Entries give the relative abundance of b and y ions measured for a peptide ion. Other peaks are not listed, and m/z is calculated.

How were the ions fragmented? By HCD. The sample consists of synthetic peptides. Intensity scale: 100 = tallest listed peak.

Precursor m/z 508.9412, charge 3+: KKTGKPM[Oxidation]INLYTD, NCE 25
645.87 (100%) b11(2+) / 235.09 (62%) y2 / 564.33 (54%) b10(2+) / 696.39 (39%) b12(2+) /
134.04 (39%) y1 / 129.10 (7%) b2(2+) / 507.79 (5%) b9(2+) / 257.20 (2%) b2 /
398.16 (2%) y3 / 543.36 (1%) b5 / 358.24 (1%) b3 / 415.27 (1%) b4 /
900.53 (1%) b8 / 450.77 (1%) b8(2+) / 787.45 (1%) b7

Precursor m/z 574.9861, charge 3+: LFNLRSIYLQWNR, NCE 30
731.90 (100%) y11(2+) / 805.43 (47%) y12(2+) / 603.30 (38%) y4 / 716.38 (25%) y5 /
475.24 (24%) y3 / 1007.57 (19%) b8 / 844.50 (16%) b7 / 879.45 (14%) y6 /
261.16 (11%) b2 / 731.42 (10%) b6 / 175.12 (8%) y1 / 560.83 (6%) b9(2+) /
1120.65 (5%) b9 / 302.15 (4%) y4(2+) / 289.16 (4%) y2 / 488.29 (4%) b4

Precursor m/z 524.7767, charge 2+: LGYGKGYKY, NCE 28
468.23 (100%) y8(2+) / 439.72 (83%) y7(2+) / 182.08 (82%) y1 / 171.11 (58%) b2 /
935.46 (49%) y8 / 434.24 (45%) b8(2+) / 715.38 (31%) y6 / 310.18 (30%) y2 /
878.44 (24%) y7 / 739.38 (19%) b7 / 530.26 (17%) y4 / 867.47 (15%) b8 /
334.18 (11%) b3 / 358.19 (8%) y6(2+) / 519.29 (7%) b5 / 391.20 (6%) b4 /
658.36 (6%) y5 / 576.31 (5%) b6 / 473.24 (3%) y3 / 329.68 (2%) y5(2+)

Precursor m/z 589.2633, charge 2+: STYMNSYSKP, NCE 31
116.07 (100%) y1 / 826.38 (55%) y7 / 695.34 (53%) y6 / 989.44 (52%) y8 /
189.09 (48%) b2 / 244.17 (24%) y2 / 352.15 (21%) b3 / 581.29 (17%) y5 /
331.20 (14%) y3 / 494.26 (10%) y4 / 495.22 (6%) y8(2+) / 597.23 (4%) b5 /
684.27 (4%) b6 / 483.19 (3%) b4 / 1090.49 (1%) y9

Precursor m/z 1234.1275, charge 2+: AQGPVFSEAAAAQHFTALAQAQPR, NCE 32
1239.66 (100%) y11 / 1438.76 (84%) y13 / 1509.79 (72%) y14 / 1102.60 (68%) y10 /
1134.58 (66%) y22(2+) / 955.53 (61%) y9 / 1367.72 (58%) y12 / 1580.83 (50%) y15 /
670.36 (46%) y6 / 1651.87 (40%) y16 / 272.17 (38%) y2 / 1008.01 (36%) y19(2+) /
1867.94 (34%) y18 / 854.48 (33%) y8 / 1106.07 (33%) y21(2+) / 783.45 (31%) y7 /
1868.93 (24%) b19 / 599.33 (24%) y5 / 934.47 (22%) y18(2+) / 600.31 (19%) b6 /
1780.91 (18%) y17 / 471.27 (17%) y4 / 887.43 (16%) b9 / 1365.65 (16%) b14 /
1512.72 (13%) b15 / 400.23 (13%) y3 / 175.12 (13%) y1 / 958.46 (11%) b10 /
934.97 (11%) b19(2+) / 1100.54 (9%) b12 / 200.10 (9%) b2 / 1029.50 (9%) b11 /
453.25 (9%) b5 / 816.39 (8%) b8 / 1797.89 (8%) b18 / 257.12 (8%) b3 /
890.96 (8%) y17(2+) / 1613.77 (7%) b16 / 826.44 (7%) y16(2+) / 790.92 (7%) y15(2+)

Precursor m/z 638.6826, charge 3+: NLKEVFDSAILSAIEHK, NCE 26
684.37 (100%) y6 / 797.45 (88%) y7 / 1004.50 (74%) b9 / 843.96 (62%) y15(2+) /
455.77 (33%) y8(2+) / 1117.59 (31%) b10 / 147.11 (25%) y1 / 597.34 (25%) y5 /
910.54 (24%) y8 / 502.76 (22%) b9(2+) / 399.23 (21%) y7(2+) / 467.24 (20%) b8(2+) /
779.91 (17%) y14(2+) / 526.30 (16%) y4 / 284.17 (16%) y2 / 228.13 (15%) b2 /
815.94 (14%) b15(2+) / 423.72 (11%) b7(2+) / 846.44 (11%) b7 / 584.34 (9%) b5 /
933.47 (8%) b8 / 207.11 (8%) y3(2+) / 615.84 (8%) b11(2+) / 413.21 (7%) y3 /
299.17 (7%) y5(2+) / 534.81 (7%) y10(2+) / 559.30 (7%) b10(2+) / 731.41 (6%) b6

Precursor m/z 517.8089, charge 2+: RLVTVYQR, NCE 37
175.12 (100%) y1 / 569.38 (85%) b5 / 878.51 (70%) y7 / 765.43 (61%) y6 /
732.44 (56%) b6 / 666.36 (39%) y5 / 860.50 (31%) b7 / 470.31 (24%) b4 /
565.31 (13%) y4 / 466.24 (13%) y3 / 369.26 (10%) b3 / 303.18 (7%) y2 /
270.19 (6%) b2 / 366.72 (1%) b6(2+)

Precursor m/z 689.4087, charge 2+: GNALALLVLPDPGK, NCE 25
725.42 (100%) y7 / 513.27 (95%) y5 / 838.50 (89%) y8 / 1022.62 (77%) y10 /
626.35 (75%) y6 / 951.59 (74%) y9 / 301.19 (67%) y3 / 243.11 (53%) b3 /
540.31 (29%) b6 / 752.47 (27%) b8 / 427.23 (26%) b5 / 653.40 (20%) b7 /
865.55 (18%) b9 / 1135.71 (18%) y11 / 356.19 (18%) b4 / 172.07 (16%) b2 /
147.11 (4%) y1 / 1206.75 (3%) y12 / 204.13 (3%) y2 / 416.21 (3%) y4